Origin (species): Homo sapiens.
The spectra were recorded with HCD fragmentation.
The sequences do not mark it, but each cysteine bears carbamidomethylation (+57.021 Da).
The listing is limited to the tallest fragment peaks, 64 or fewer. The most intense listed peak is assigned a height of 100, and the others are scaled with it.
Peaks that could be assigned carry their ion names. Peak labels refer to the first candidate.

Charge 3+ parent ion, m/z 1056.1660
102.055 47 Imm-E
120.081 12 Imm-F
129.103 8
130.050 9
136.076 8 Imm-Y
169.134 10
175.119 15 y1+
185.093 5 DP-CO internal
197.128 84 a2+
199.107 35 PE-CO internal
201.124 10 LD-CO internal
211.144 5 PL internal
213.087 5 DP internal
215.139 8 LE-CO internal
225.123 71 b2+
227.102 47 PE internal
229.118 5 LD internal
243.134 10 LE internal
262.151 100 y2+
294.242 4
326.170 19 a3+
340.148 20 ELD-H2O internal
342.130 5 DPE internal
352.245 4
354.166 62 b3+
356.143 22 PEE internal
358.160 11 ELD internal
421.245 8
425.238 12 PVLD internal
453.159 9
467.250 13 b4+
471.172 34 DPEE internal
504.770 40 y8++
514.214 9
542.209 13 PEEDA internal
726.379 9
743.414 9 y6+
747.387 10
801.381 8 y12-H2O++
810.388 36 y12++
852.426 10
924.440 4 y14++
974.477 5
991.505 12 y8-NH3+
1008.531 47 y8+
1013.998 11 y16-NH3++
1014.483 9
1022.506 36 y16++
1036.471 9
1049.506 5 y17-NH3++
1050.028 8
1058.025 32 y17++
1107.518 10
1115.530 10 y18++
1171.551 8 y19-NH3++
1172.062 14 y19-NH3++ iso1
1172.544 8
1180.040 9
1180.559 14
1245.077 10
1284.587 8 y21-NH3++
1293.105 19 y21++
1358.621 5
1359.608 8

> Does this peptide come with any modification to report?
Yes, it carries cyclisation to pyroglutamate on the N-terminus.

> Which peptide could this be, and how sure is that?
(-17.03)-QLELDPEEDAPVLDWFYDHQPLRDSR
Match confidence: 99%

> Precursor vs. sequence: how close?
The calculated value is m/z 1056.1633, and the resulting error is +2.6 ppm.